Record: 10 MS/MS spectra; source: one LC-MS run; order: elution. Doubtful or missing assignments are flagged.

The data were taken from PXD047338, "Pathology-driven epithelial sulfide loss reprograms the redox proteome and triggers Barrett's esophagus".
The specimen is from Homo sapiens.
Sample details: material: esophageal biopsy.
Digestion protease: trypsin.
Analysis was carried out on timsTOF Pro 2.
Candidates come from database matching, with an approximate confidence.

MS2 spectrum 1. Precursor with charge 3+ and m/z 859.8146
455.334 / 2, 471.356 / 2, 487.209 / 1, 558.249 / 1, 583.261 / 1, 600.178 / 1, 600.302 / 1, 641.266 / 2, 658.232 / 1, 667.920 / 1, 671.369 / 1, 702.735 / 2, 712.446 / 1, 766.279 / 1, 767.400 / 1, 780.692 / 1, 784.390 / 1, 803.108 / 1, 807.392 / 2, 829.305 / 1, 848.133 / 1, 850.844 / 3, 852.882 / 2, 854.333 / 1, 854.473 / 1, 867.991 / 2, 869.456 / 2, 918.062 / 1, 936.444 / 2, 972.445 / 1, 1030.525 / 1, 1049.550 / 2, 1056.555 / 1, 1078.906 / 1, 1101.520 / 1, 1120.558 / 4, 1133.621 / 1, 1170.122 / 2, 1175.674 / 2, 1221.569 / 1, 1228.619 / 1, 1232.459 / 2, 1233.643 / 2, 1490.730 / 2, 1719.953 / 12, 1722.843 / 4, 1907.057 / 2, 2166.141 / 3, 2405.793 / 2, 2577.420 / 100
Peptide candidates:
1. KIAVAAASKPAVEIKQEGDTFYIK: 60%
2. anything else: 40%
Peak labels: y5 671.369; y10 1228.619; y15++ 869.456; y20 2166.141; b19 1907.057; p 2577.420
Apparently also in the isolation window: TQEQLALEM(+15.99)AELTAR [z=2] - b5 600.302; y8 936.444; y10 1120.558; y11 1233.643

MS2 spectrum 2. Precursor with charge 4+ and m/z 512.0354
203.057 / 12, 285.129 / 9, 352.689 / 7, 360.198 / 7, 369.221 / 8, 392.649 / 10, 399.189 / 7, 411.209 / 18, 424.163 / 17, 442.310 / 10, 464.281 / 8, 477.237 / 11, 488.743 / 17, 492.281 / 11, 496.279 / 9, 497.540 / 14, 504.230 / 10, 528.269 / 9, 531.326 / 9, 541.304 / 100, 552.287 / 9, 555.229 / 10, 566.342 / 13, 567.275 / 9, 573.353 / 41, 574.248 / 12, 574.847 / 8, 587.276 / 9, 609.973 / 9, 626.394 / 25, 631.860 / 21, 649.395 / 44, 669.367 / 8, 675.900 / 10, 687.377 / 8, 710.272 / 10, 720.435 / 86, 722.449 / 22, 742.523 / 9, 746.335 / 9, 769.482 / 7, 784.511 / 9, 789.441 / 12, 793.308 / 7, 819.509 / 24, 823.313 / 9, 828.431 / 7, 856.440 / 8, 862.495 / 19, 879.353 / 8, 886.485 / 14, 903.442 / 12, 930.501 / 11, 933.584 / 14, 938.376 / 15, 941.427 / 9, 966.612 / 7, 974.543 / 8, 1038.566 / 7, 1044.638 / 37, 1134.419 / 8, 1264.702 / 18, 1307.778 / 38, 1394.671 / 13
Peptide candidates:
1. KVQGGALEDSQLVAGVAFKK: 90%
Peak labels: y6 649.395; y7 720.435; y8 819.509; y12++ 631.860; b6 541.304; y13-H2O++ 687.377

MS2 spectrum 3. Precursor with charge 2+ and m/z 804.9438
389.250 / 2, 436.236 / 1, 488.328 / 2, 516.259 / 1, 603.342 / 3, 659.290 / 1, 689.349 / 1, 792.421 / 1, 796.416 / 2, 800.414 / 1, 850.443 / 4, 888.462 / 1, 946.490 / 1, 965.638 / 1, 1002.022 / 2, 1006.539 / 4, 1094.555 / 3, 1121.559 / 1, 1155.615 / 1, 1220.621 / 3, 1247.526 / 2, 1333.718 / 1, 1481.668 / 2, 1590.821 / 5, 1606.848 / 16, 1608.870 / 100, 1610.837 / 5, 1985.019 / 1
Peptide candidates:
1. KFIVDGVEVSVTTSK: 90%
Peak labels: y4 436.236; y8 850.443; y10 1006.539; y11 1121.559; y12 1220.621; y13 1333.718; b3 389.250; b4 488.328; b5 603.342; b8 888.462; b11-H2O 1155.615; p-NH3++ 796.416; p 1608.870

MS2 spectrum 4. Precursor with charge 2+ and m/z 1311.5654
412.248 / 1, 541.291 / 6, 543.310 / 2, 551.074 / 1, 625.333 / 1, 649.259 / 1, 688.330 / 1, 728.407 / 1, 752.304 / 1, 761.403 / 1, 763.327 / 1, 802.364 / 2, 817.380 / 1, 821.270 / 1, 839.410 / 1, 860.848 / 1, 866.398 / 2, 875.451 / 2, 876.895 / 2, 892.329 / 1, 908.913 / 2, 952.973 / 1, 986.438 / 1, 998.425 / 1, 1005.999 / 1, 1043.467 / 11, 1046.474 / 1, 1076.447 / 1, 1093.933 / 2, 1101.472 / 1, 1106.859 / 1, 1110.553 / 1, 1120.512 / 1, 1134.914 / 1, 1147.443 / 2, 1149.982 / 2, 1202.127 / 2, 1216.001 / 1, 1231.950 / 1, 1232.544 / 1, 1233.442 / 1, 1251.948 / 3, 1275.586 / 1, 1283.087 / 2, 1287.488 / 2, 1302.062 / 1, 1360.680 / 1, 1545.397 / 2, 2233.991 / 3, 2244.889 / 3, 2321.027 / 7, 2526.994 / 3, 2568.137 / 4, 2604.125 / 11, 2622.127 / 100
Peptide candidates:
1. TLSVAAAFNEDEDSEPEEM(+15.99)PPEAK: 90%
Peak labels: y5 541.291; y6 688.330; y7 817.380; y9 1043.467; y13++ 752.304; b6 543.310; b8 761.403; b9 875.451; p 2622.127

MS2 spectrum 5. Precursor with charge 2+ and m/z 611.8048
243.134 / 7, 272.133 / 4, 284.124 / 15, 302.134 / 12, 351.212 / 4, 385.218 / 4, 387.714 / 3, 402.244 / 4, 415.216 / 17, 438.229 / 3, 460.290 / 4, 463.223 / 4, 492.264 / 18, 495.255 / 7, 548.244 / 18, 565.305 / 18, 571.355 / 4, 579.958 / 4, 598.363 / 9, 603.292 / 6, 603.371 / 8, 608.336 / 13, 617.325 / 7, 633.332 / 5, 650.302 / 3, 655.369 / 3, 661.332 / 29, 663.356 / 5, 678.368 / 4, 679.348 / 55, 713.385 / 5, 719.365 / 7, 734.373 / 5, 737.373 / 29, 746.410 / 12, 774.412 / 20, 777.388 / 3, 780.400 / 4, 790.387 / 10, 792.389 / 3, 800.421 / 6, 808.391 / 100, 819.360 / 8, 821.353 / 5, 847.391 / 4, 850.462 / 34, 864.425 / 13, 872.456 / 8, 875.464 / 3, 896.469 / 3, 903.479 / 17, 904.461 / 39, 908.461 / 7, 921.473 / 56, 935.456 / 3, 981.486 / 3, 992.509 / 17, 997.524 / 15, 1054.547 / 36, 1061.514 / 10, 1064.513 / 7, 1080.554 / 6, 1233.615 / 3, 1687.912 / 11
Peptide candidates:
1. (+42.01)-TSALENYINR: 99%
Peak labels: y3 402.244; y4 565.305; y5 679.348; y6 808.391; y7 921.473; y8 992.509; b3 302.134; b4 415.216; y2-NH3 272.133; y3-NH3 385.218; y6-H2O 790.387; b3-H2O 284.124; p-NH3++ 603.292; internal LE 243.134

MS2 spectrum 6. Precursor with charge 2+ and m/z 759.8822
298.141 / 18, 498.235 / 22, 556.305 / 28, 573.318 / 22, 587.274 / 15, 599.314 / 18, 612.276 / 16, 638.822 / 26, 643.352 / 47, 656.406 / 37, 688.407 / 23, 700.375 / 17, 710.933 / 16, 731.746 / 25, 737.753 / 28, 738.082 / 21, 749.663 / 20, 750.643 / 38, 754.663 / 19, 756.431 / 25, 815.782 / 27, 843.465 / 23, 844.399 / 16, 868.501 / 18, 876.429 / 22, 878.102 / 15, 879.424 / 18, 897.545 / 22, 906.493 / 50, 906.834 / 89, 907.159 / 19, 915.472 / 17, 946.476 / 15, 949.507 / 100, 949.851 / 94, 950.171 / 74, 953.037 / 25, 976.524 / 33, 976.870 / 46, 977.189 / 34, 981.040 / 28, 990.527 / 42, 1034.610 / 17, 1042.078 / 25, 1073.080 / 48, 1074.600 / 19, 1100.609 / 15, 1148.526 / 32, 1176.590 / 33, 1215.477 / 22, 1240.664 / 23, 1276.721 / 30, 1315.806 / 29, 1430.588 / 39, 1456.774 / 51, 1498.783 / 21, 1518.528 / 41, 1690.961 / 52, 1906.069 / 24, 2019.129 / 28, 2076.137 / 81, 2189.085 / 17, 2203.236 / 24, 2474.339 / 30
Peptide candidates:
1. GWVGEFSLSVGPQR: 90%
Peak labels: y6 643.352; y7 756.431; y8 843.465; y9 990.527; y11 1176.590; b8 876.429

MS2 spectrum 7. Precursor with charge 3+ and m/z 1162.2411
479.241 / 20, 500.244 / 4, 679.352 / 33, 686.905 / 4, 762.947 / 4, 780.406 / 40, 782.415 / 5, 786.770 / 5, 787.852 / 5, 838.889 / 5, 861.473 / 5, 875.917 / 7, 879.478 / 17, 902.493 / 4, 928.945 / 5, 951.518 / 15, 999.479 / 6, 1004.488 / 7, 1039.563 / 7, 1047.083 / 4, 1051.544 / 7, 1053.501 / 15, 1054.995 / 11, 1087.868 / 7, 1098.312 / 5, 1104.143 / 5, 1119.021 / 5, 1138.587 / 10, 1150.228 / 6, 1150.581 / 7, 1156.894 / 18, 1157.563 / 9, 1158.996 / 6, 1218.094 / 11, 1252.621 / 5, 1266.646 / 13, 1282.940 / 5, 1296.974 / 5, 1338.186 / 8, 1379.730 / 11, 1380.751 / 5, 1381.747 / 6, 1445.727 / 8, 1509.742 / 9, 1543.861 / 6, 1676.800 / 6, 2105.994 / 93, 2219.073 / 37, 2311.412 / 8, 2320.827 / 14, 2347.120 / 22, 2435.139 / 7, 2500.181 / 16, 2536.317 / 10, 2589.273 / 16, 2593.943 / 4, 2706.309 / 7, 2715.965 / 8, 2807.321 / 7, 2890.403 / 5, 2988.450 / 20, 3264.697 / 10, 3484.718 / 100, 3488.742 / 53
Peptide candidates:
1. (-17.03)-QIPFPSGTPLHANSM(+15.99)VSENVIQSTAVTTVSSGTK: 90%
Peak labels: y5 479.241; y7 679.352; y8 780.406; y9 879.478; y11 1051.544; y12 1138.587; y13 1266.646; y14 1379.730; b16 1676.800; b16++ 838.889; b20 2105.994; b20++ 1053.501; b21 2219.073; b22 2347.120; y9-H2O 861.473; b10-NH3 1004.488; b28-NH3 2890.403; b29-H2O 2988.450; p 3484.718

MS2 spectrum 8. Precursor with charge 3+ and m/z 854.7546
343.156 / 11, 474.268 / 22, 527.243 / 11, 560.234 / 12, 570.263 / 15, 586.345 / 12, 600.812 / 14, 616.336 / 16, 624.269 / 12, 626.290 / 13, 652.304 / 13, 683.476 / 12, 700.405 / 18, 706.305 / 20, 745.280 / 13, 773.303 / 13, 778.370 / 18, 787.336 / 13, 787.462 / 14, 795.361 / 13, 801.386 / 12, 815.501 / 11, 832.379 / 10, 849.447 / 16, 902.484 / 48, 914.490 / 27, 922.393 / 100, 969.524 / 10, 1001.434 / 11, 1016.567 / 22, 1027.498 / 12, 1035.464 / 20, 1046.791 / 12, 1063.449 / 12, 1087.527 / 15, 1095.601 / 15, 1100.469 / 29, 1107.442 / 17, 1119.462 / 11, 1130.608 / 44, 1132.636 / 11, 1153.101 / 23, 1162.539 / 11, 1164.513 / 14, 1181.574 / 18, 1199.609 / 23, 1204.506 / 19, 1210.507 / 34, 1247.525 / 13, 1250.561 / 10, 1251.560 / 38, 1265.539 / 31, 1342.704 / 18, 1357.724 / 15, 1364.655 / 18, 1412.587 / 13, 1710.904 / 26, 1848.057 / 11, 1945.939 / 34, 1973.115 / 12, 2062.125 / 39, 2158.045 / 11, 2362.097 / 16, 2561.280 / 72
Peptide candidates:
1. VQQM(+15.99)IGQIDGLISQLEM(+15.99)DQQAGK: 90%
Peak labels: y8 922.393; y9 1035.464; y11 1250.561; b7 801.386; b8 914.490; b11 1199.609

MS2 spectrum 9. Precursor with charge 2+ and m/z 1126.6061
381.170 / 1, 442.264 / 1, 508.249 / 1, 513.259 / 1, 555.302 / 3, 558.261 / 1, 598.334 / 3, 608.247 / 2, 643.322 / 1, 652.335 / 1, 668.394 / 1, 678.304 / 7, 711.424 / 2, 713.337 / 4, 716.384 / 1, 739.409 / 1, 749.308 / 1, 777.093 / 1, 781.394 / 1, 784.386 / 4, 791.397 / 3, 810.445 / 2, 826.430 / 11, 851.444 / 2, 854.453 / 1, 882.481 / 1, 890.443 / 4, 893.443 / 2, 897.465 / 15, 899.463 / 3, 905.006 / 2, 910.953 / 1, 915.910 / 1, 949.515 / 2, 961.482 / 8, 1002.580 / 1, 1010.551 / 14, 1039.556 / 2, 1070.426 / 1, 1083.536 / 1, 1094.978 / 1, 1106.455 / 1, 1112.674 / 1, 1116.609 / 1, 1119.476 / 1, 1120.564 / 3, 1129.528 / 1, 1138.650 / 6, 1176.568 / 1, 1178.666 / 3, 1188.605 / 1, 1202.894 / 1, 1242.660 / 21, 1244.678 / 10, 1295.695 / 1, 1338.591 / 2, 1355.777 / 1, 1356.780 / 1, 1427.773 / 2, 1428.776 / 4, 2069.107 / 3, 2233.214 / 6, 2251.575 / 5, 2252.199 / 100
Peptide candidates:
1. ALGVEQDLALPAIAVIGDQSSGK: 90%
Peak labels: y7 678.304; y8 791.397; y9 890.443; y10 961.482; y13 1242.660; y14 1355.777; b7 713.337; b8 826.430; b9 897.465; b10 1010.551; p 2252.199; y14 13C 1356.780

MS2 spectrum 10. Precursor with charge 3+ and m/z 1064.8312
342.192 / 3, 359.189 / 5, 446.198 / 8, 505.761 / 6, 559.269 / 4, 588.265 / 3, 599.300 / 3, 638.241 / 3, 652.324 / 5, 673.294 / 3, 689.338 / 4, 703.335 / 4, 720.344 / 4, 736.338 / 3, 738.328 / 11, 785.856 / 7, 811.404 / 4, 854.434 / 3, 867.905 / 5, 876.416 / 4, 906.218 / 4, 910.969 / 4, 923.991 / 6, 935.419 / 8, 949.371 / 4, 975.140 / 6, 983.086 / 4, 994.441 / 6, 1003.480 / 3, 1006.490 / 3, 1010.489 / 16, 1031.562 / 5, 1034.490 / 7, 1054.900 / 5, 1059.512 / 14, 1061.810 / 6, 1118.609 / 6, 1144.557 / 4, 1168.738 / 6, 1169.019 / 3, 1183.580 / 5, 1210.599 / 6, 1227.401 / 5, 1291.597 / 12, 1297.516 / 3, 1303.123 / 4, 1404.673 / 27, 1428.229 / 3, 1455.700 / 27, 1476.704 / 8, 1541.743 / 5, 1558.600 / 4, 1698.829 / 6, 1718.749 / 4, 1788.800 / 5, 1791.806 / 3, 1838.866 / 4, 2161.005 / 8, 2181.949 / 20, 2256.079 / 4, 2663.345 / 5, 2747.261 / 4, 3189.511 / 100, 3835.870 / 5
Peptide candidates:
1. NPVNYFAEVEQIAFDPSNM(+15.99)PPGIEASPDK: 90%
Peak labels: y3 359.189; y10++ 505.761; y14 1455.700; y15++ 785.856; y17 1788.800; y24++ 1303.123; b8 935.419; b9 1034.490; b11 1291.597; b12 1404.673; b25 2747.261; y19-H2O++ 1006.490